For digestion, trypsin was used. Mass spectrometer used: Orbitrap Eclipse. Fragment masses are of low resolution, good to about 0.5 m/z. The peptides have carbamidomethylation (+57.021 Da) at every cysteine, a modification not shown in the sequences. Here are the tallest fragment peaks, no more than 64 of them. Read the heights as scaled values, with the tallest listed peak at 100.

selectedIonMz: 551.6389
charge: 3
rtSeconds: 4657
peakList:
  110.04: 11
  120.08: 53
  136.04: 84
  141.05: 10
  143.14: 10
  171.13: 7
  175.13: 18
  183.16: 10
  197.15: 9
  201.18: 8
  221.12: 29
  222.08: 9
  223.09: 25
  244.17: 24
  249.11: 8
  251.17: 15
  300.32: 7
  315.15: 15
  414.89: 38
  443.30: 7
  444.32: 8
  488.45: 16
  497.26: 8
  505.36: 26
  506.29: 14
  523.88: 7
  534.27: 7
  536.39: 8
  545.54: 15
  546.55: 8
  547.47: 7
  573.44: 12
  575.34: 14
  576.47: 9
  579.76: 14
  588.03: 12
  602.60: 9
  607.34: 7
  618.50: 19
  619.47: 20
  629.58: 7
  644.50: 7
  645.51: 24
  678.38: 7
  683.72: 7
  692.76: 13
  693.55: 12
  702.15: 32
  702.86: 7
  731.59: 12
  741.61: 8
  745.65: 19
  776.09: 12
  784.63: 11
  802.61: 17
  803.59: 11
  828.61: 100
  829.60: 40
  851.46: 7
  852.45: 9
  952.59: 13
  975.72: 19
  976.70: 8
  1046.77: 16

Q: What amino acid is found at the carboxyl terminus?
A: Residue: arginine (R).

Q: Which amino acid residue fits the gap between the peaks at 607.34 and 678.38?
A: The gap comes to 71.04. The residue that fits is alanine (A), residue mass 71.04.

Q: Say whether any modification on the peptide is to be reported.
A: Nope.

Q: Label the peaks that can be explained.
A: 175.13 -> y1, 505.36 -> y4, 618.50 -> y5, 731.59 -> y6, 828.61 -> y7, 414.89 -> y7^2, 975.72 -> y8, 1046.77 -> y9, 523.88 -> y9^2, 588.03 -> y10^2, 645.51 -> y11^2, 702.15 -> y12^2, 745.65 -> y13^2, 251.17 -> b2, 607.34 -> b5, 678.38 -> b6, 223.09 -> a2, 488.45 -> y8^2 or y4-NH3, 120.08 -> Imm-F, 136.04 -> Imm-Y, 829.60 -> y7 13C, 976.70 -> y8 13C

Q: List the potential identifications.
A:
1. YSLDQAFPLLTTKR (high, 99%)

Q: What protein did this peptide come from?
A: Bifunctional dihydrofolate reductase-thymidylate synthase (Q07422), residues 359 to 372.

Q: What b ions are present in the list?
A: b2, b5 and b6.

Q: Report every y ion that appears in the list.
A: y1, y4, y5, y6, y7, y8, y9, y10, y11, y12 and y13.